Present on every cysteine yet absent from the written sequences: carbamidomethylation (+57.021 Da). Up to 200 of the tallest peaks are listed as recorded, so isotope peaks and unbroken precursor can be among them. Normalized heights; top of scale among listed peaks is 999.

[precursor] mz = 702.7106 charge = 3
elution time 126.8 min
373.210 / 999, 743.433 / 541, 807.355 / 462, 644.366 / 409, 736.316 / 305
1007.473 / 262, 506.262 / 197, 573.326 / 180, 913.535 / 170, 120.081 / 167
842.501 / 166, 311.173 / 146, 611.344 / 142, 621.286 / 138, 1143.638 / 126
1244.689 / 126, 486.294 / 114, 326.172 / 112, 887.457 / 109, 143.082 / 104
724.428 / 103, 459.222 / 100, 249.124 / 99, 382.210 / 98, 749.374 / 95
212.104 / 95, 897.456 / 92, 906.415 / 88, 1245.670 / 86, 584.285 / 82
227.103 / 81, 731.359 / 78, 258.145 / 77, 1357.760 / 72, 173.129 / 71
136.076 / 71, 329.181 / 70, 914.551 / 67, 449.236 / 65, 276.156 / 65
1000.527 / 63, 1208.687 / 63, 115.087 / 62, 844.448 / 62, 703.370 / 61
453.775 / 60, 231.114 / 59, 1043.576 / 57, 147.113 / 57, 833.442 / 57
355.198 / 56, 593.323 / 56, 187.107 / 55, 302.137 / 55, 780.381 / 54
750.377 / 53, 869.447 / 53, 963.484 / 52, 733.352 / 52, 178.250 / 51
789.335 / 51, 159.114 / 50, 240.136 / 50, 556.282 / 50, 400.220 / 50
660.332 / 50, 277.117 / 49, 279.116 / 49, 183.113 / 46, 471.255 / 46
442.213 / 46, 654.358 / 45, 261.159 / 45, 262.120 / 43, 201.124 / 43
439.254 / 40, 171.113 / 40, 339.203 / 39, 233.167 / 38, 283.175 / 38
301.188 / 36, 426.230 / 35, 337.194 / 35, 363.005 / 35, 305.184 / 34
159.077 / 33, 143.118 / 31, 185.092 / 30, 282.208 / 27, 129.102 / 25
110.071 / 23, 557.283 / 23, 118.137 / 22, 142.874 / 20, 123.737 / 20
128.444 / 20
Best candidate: AASVAAMFLTTEAVVASIPEK
Probability correct: 0.99
Alternatives: none close
Elemental formula: C94H156N22O30S
Calculated monoisotopic mass: 2105.1078 Da
Intensity explained: 56%
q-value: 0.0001
Measured neutral mass: 2105.110 Da
Specificity: one end was not made by the enzyme
Stretches of unproven order: S3-V4, M7-F8, T11-E12
Ions assigned: 115.087 [a2], 120.081 [imm. F], 129.102 [y1-H2O], 143.082 [b2], 143.118 [int(VA-CO)], 147.113 [y1], 159.077 [int(AS)], 171.113 [int(VA)], 173.129 [int(SI-CO)], 183.113 [int(SI-H2O)], 187.107 [y3++], 201.124 [int(SI)], 212.104 [b3-H2O], 227.103 [int(PE)], 233.167 [int(FL-CO)], 258.145 [y2-H2O], 261.159 [int(FL)], 276.156 [y2], 279.116 [int(MF)], 301.188 [a4], 302.137 [int(TEA)], 311.173 [b4-H2O], 329.181 [b4], 355.198 [y3-H2O], 373.210 [y3], 382.210 [b5-H2O], 400.220 [b5], 471.255 [b6], 486.294 [y4], 573.326 [y5], 584.285 [b7-H2O], 644.366 [y6], 731.359 [b8-H2O], 743.433 [y7], 749.374 [b8], 750.377 [b8 13C], 842.501 [y8], 844.448 [b9-H2O], 913.535 [y9], 963.484 [b10], 1143.638 [y11], 1244.689 [y12], 1357.760 [y13]

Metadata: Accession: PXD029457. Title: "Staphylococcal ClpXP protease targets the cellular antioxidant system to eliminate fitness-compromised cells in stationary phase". The sample material stems from Staphylococcus aureus. Peptides were produced with trypsin as the protease. Spectra were acquired on Orbitrap Fusion Lumos.